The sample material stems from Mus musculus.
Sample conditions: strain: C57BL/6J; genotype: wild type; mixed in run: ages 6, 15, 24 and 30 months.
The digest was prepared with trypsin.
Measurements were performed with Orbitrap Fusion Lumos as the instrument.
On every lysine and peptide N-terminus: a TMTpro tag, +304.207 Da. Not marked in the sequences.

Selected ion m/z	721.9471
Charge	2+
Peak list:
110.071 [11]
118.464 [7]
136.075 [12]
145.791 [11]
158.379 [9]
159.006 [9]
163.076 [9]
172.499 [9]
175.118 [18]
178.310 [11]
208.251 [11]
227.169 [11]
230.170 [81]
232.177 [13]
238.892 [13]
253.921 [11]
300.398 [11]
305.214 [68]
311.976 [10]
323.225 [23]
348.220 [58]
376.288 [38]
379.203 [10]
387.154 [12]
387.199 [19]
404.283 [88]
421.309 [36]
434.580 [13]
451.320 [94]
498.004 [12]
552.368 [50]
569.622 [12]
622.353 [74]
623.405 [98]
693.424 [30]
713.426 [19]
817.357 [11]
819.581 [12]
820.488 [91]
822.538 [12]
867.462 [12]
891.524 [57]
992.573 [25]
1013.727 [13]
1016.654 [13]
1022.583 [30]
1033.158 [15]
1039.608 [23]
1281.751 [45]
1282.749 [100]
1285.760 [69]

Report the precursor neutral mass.
By the relation M = (m/z − 1.00728) × 2, M is 1441.880 Da.

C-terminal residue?
K = lysine.

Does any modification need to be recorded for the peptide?
Yes, dioxidation on W2.

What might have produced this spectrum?
- VW(diox)VVATK, 90%

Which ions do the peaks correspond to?
  305.214 cleaved tag
  376.288 a1
  404.283 b1
  451.320 y1
  552.368 y2
  622.353 b2
  623.405 y3
  693.424 a3
  820.488 b4
  891.524 b5
  992.573 b6
  1022.583 y6-17
  1039.608 y6

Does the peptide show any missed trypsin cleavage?
None present.